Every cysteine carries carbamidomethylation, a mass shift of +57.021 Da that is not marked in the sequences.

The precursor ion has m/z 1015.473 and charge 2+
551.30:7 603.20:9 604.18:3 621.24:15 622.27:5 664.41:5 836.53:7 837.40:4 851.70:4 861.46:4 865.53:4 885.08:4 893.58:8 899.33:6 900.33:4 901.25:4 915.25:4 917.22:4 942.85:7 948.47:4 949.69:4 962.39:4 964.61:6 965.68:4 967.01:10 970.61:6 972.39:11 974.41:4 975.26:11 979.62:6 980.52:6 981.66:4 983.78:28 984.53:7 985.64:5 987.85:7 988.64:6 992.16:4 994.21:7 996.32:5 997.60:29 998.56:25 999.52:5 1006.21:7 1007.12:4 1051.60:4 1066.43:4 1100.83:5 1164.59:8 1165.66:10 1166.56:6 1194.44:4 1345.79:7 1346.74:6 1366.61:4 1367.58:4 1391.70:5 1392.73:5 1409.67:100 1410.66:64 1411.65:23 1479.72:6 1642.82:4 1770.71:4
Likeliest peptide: LMM[Oxidation]TQPM[Oxidation]GGSQGDIYQIK (moderate); alternatively LM[Oxidation]MTQPM[Oxidation]GGSQGDIYQIK (very low)
Same sequence; the site is what is uncertain.
Taxon: Chlamydomonas reinhardtii
Peak identities (best match): [(551.30, "y4"), (664.41, "y5"), (836.53, "y7"), (964.61, "y8"), (1051.60, "y9"), (1165.66, "y11"), (1409.67, "y13"), (893.58, "y16^2+"), (621.24, "b5"), (865.53, "b7"), (1066.43, "b10"), (1194.44, "b11"), (1366.61, "b13"), (1479.72, "b14"), (1642.82, "b15"), (1770.71, "b16"), (1391.70, "y13-18"), (603.20, "b5-18"), (962.39, "b9-17"), (622.27, "b5 isotope"), (965.68, "y8 isotope"), (1367.58, "b13 isotope"), (1410.66, "y13 isotope")]

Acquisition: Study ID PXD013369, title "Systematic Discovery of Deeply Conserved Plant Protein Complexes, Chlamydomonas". In terms of species, the sample is from Chlamydomonas reinhardtii. Conditions of this sample: run type: fraction series; material: whole cells; fraction: 50. Digestion protease: trypsin. The peptide ions were fragmented by CID. Fragment m/z values are accurate only to about 0.5.